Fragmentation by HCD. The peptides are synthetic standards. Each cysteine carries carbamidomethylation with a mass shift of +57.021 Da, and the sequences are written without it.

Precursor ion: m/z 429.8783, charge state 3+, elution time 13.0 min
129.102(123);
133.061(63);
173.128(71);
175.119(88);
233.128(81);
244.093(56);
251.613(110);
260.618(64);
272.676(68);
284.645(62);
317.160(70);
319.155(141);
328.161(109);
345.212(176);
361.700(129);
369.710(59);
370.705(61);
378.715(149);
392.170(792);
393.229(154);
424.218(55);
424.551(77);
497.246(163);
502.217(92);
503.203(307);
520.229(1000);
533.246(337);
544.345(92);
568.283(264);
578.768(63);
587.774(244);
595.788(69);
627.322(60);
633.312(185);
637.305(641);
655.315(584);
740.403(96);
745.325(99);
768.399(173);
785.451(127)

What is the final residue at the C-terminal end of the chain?
Arginine, i.e. R.

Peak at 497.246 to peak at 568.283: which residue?
The separation is 71.037, consistent with alanine (A) at residue mass 71.037.

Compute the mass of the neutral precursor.
Neutral mass: 1286.613 Da; formula: (m/z − 1.00728) × 3.

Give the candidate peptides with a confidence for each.
PRGGEASLQGCR
Confidence: 99%

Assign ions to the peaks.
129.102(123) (?);
133.061(63) (?);
173.128(71) (?);
175.119(88) (y1+);
233.128(81) (?);
244.093(56) (internal GGE);
251.613(110) (?);
260.618(64) (y4++);
272.676(68) (?);
284.645(62) (b6++);
317.160(70) (y5++);
319.155(141) (b7-H2O++);
328.161(109) (b7++);
345.212(176) (?);
361.700(129) (?);
369.710(59) (?);
370.705(61) (?);
378.715(149) (?);
392.170(792) (y3+);
393.229(154) (?);
424.218(55) (?);
424.551(77) (?);
497.246(163) (b5+);
502.217(92) (y4-H2O+);
503.203(307) (y4-NH3+);
520.229(1000) (y4+);
533.246(337) (?);
544.345(92) (?);
568.283(264) (b6+);
578.768(63) (?);
587.774(244) (?);
595.788(69) (y11++);
627.322(60) (a7+);
633.312(185) (y5+);
637.305(641) (b7-H2O+);
655.315(584) (b7+);
740.403(96) (a8+);
745.325(99) (?);
768.399(173) (b8+);
785.451(127) (?)

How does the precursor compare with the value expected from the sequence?
Calculated m/z 429.8789 implies an error of -1.5 ppm.

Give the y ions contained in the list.
y1, y3, y4, y5 and y11.